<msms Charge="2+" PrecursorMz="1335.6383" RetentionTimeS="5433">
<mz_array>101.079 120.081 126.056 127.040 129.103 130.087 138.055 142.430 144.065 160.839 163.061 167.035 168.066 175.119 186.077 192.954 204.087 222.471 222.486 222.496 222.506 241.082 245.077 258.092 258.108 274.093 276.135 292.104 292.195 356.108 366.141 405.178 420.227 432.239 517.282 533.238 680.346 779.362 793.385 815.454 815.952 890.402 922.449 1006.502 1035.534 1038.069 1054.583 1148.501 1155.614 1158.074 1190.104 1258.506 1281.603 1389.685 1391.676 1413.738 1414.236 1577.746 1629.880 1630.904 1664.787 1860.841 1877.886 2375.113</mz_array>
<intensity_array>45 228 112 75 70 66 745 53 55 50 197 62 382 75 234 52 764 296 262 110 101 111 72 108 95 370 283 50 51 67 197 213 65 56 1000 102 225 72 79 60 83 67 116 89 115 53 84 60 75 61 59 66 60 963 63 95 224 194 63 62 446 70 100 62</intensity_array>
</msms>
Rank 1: FQEQFLNVSGMPQELNQYPC[Carbamidomethyl]LK [99%]
Mods: carbamidomethylation on C20
Chemical formula: C119H180N30O36S2
Explained intensity: 44%
Source protein: Ral GTPase-activating protein subunit beta (RALGAPB, Q86X10)
Protein's organism: Homo sapiens
Stretches of unproven order: F1-Q2, F5-L6, N7-V8, G10-M11, P12-E14, N16-Q17, C20-K22
Ions assigned: 120.081 [immonium F], 129.103 [y1-H2O], 130.087 [y1-NH3], 258.092 [int PC[Carbamidomethyl]], 258.108 [int QE], 276.135 [b2], 405.178 [b3], 420.227 [y3], 517.282 [y4], 533.238 [b4], 680.346 [y5], 793.385 [b6], 890.402 [b7-NH3], 922.449 [y7], 1006.502 [b8], 1035.534 [y8], 1281.603 [b11], 1389.685 [y11], 1577.746 [y13], 1664.787 [y14], 1877.886 [y16]

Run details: Sample from Homo sapiens. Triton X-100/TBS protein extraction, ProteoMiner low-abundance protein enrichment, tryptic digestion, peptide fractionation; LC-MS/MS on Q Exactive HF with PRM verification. The sample: material: bladder tissue; method: LC-MS/MS, Q Exactive HF. Digestion of the proteins employed trypsin. The technique used to fragment the peptides was HCD.